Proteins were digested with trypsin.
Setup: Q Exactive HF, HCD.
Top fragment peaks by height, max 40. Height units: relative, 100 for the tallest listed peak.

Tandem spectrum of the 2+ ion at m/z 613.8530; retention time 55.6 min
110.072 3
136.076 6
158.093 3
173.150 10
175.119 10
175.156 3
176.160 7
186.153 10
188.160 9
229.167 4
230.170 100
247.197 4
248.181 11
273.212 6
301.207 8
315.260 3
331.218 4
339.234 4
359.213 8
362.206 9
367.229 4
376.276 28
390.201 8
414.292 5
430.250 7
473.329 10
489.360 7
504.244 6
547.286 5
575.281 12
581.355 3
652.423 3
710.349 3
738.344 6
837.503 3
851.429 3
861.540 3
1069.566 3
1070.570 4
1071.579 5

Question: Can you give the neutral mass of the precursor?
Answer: It comes to 1225.691 Da, via (m/z − 1.00728) × 2.

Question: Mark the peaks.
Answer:
230.17,whole tag
376.28,y1
575.28,b4
362.21,a1
390.20,b1
489.36,y2
136.08,immonium Y
504.24,b3
738.34,b5
547.29,a4
710.35,a5
652.42,y3
851.43,b6
837.50,y6

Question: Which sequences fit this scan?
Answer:
- [TMT6plex]-C[Carbamidomethyl]GGAYLK[TMT6plex], probability 0.99

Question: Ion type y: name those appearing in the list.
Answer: y1, y2, y3 and y6.

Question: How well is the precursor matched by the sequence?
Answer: m/z (calc) = 613.8520; error = +1.6 ppm.

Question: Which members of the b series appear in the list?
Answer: b1, b3, b4, b5 and b6.